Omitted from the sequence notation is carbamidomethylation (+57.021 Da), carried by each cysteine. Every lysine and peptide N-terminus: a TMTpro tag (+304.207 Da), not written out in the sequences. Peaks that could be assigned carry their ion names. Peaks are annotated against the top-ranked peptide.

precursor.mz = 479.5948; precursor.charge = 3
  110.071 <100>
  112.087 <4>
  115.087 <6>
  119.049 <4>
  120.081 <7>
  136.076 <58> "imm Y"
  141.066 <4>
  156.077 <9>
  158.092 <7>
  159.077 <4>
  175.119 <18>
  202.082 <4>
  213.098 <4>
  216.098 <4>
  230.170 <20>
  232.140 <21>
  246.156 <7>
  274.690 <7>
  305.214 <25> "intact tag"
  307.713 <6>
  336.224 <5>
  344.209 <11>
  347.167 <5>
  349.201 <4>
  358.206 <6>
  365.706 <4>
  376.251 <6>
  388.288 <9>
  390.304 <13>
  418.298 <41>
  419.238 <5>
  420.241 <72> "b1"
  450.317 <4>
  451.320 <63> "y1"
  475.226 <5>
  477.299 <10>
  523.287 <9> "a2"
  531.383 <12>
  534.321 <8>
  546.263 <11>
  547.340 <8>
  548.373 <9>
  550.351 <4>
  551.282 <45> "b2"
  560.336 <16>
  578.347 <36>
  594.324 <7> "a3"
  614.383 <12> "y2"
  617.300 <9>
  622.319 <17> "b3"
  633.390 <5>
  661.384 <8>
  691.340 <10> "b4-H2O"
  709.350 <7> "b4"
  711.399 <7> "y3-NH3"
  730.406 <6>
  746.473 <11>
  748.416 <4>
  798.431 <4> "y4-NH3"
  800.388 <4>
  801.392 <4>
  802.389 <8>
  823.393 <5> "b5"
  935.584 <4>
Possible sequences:
#1 DMASNYK - 99%
Formula: C50[13C]14H103N11[15N]4O19S
Calculated mass: 1435.7626 Da
Precursor mass error: -0.1 ppm
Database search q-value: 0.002
Protein: Myoglobin (MB, P02144)
Protein positions: 142-148
Species: Homo sapiens
Neutral mass: 1435.763 Da
Order taken from the database: none

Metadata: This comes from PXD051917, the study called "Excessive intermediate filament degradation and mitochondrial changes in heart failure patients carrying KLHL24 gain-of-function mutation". The sample is from Homo sapiens. Digestion was done with trypsin. Run on Orbitrap Exploris 480, fragmented with HCD.